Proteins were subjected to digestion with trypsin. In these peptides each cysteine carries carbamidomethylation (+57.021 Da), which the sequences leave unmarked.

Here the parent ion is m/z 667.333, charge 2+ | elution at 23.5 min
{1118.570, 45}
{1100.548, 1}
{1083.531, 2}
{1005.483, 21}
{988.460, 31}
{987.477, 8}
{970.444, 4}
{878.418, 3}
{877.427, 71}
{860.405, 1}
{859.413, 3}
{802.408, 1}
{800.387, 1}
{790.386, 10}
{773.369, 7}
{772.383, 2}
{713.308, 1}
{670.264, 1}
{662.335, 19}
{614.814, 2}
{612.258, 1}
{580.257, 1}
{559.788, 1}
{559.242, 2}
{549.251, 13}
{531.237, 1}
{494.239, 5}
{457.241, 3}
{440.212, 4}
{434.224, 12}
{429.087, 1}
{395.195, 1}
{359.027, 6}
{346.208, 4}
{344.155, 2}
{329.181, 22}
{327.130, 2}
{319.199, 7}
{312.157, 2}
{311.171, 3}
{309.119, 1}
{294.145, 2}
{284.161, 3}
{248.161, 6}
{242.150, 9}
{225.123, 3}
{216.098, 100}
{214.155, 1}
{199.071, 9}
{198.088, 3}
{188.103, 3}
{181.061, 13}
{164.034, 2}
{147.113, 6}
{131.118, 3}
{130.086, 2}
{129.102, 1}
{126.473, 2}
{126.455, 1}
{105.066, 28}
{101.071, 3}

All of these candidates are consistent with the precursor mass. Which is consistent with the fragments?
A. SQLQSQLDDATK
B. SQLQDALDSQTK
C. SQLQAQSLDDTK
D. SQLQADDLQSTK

SQLQSQLDDATK, choice A.

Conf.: very strong
Assigned peaks:
y1 147.113
y2 248.161
y3 319.199
y4 434.224
y5 549.251
y6 662.335
y7 790.386
y8 877.427
y9 1005.483
y10 1118.570
y10 2+ 559.788
b2 216.098
b3 329.181
b4 457.241
y1-H2O 129.102
y1-NH3 130.086
y5-H2O 531.237
y7-H2O 772.383
y7-NH3 773.369
y8-H2O 859.413
y8-NH3 860.405
y9-H2O 987.477
y9-NH3 988.460
y9-H2O 2+ 494.239
y10-H2O 1100.548
y11-H2O 2+ 614.814
b2-H2O 198.088
b2-NH3 199.071
b3-H2O 311.171
b3-NH3 312.157
b4-NH3 440.212
a2 188.103
internal QL-CO 214.155
internal QL 242.150
internal QSQ 344.155
imm. Q 101.071